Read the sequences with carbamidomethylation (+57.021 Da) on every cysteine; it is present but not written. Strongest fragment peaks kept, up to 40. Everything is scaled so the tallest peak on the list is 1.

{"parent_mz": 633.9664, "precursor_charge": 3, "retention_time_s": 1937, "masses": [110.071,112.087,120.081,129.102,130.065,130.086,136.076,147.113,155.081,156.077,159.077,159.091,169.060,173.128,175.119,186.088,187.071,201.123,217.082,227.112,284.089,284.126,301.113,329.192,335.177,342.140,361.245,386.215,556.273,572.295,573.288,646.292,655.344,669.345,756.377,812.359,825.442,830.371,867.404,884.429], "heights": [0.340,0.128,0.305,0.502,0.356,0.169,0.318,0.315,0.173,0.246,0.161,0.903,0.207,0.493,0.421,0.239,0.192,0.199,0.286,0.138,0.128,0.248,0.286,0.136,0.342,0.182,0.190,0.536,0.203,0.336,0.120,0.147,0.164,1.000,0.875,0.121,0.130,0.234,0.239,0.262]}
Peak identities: 175.12 y1 +R | 329.19 y3 +PG | 386.22 y4 +G | 572.30 y5 +W | 669.35 y6 +P | 335.18 y6++ | 756.38 y7 +S | 884.43 y8 +Q | 646.29 b6 | 830.37 b8 +PS | 867.40 y8-NH3 | 812.36 b8-H2O | 155.08 int PG | 159.08 int GE-CO | 169.06 int GE-H2O | 187.07 int GE | 284.13 int PGE | 112.09 imm. R-NH3 | 159.09 imm. W
Best candidate: M(ox)SKPGEPSWQSPWGPGR, 0.50; or MSKP(ox)GEPSWQSPWGPGR, 0.50
Localization is not certain.

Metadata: The protein sample was treated with trypsin for digestion. Instrument = Q Exactive; fragmentation = HCD.